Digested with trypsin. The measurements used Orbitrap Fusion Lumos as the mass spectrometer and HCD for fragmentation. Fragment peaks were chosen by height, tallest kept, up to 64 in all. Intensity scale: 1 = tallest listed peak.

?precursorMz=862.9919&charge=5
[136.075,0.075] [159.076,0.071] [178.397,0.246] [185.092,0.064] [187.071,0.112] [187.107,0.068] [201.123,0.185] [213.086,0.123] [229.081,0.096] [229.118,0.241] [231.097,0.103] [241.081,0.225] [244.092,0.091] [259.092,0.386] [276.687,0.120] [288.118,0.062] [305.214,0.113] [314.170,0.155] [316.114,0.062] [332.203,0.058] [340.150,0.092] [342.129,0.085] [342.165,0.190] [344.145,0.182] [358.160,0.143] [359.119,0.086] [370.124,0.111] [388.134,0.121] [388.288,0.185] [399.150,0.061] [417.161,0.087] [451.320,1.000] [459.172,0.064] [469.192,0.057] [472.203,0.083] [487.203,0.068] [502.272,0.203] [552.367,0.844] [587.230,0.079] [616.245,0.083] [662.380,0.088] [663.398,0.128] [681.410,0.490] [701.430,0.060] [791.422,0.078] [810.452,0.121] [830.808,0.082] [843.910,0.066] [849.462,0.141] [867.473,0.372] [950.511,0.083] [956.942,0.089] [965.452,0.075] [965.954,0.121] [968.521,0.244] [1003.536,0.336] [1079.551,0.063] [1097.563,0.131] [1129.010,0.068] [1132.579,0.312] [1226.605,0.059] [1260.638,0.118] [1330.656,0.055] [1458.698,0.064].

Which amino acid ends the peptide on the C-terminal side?
Lysine, i.e. K.

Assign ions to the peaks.
451.32 is y1; 552.37 is y2; 276.69 is y2++; 681.41 is y3; 810.45 is y4; 867.47 is y5; 968.52 is y6; 1097.56 is y7; 1226.61 is y8; 229.08 is b2; 342.17 is b3; 1003.54 is b6; 502.27 is b6++; 1132.58 is b7; 1260.64 is b8; 663.40 is y3-H2O; 332.20 is y3-H2O++; 849.46 is y5-H2O; 950.51 is y6-H2O; 1079.55 is y7-H2O; 1458.70 is b10-H3PO4; 843.91 is b12-H3PO4++; 965.45 is b14-H3PO4++; 314.17 is a3; 159.08 is internal-TG; 187.07 is internal-GE; 201.12 is internal-DI-CO; 213.09 is internal-ET-H2O; 229.12 is internal-DI; 231.10 is internal-ET; 241.08 is internal-EE-H2O; 244.09 is internal-DQ; 259.09 is internal-EE; 288.12 is internal-ETG; 316.11 is internal-GEE; 340.15 is internal-ELD-H2O; 344.15 is internal-DID; 358.16 is internal-ELD; 359.12 is internal-DQD; 370.12 is internal-EEE-H2O; 388.13 is internal-EEE; 417.16 is internal-EETG; 459.17 is internal-DLDD; 472.20 is internal-LDQD; 487.20 is internal-EEVE; 662.38 is internal-DNK[+304.2071]; 791.42 is internal-DNK[+304.2071]E; 305.21 is whole tag; 965.95 is b14-H3PO4++ iso1

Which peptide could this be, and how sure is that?
[+42.0106]-ADIDNK[+304.2071]EQS[+79.9663]ELDQDLDDVEEVEEEETGEETK[+304.2071]
Match probability: 99%

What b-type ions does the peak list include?
b2, b3, b6, b7 and b8.

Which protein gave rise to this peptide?
Nucleosome assembly protein 1-like 1 (NAP1L1, P55209), residues 2 to 32.

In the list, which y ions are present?
y1, y2, y3, y4, y5, y6, y7 and y8.